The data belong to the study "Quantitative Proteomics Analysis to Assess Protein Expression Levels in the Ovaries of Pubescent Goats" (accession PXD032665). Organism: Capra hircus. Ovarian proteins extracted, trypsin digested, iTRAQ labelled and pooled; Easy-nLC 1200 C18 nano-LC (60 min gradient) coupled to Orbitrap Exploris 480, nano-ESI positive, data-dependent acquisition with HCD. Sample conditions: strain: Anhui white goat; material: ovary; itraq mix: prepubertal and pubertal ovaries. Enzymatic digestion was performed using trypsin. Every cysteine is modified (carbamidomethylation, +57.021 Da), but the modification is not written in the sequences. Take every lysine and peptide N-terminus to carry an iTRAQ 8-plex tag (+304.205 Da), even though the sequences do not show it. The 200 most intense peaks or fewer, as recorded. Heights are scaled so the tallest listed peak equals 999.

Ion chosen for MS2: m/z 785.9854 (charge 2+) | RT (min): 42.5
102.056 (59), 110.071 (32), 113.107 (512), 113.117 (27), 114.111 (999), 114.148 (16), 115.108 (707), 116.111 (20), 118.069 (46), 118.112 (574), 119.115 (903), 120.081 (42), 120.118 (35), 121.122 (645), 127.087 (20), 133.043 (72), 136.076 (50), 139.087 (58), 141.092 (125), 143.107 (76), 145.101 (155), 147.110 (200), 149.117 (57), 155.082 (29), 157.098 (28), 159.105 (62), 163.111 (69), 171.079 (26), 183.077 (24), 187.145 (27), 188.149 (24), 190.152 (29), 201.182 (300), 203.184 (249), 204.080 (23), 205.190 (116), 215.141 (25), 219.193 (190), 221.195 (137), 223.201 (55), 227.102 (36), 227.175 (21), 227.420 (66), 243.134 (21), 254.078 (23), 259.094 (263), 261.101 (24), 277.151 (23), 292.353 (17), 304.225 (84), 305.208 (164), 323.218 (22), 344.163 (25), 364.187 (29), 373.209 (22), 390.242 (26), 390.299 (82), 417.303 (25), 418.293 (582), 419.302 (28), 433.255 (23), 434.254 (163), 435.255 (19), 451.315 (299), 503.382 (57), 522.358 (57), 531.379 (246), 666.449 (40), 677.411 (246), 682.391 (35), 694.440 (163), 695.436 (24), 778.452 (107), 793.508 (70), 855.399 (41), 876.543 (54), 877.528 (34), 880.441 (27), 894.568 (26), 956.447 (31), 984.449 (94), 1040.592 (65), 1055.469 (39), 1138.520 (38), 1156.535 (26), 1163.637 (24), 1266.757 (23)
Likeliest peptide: LIYVTPEK
Confidence in the match: fairly high
Modifications: only the fixed ones
Formula: C60[13C]14H123N15[15N]2O19
Cleavages seen: 6 of 7
Precursor neutral mass: 1569.956 Da
Fragment assignments: Imm-E (102.056) | reporter (113.107) | reporter (113.117) | reporter (114.111) | reporter (115.108) | reporter (116.111) | reporter (118.112) | reporter (119.115) | reporter (120.118) | reporter (121.122) | Imm-Y (136.076) | tag ion (305.208) | int. YVT (364.187) | a1 (390.299) | b1 (418.293) | y1 (451.315) | a2 (503.382) | b2 (531.379) | a3 (666.449) | y3 (677.411) | b3 (694.440) | y4 (778.452) | b4 (793.508) | b5-H2O (876.543) | y5 (877.528) | b5 (894.568) | y6 (1040.592)